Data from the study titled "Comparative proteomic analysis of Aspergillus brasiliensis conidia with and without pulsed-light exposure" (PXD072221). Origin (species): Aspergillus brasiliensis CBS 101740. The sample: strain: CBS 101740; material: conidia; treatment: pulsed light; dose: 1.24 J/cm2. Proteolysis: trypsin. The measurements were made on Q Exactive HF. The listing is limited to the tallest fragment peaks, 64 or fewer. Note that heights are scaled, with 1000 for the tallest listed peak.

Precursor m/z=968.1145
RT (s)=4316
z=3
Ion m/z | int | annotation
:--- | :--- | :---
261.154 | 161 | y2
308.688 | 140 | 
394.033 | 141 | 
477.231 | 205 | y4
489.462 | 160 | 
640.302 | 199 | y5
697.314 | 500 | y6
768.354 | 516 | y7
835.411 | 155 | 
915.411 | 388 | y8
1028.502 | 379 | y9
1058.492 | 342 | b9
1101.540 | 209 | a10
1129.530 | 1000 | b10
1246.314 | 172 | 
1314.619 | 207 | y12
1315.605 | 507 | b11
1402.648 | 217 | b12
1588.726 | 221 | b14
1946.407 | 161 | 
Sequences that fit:
* SREPEC[Carbamidomethyl]VSLAWSADGQTLFAGYTDNK (prob. 0.90)
Calculated monoisotopic mass: 2901.3239 Da
Mass error: -0.8 ppm
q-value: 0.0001
Organism: Aspergillus brasiliensis
Neutral mass: 2901.322 Da
Residues whose order the peaks leave open: S1-L9, A13-D14, G15-T17, T23-D24, N25-K26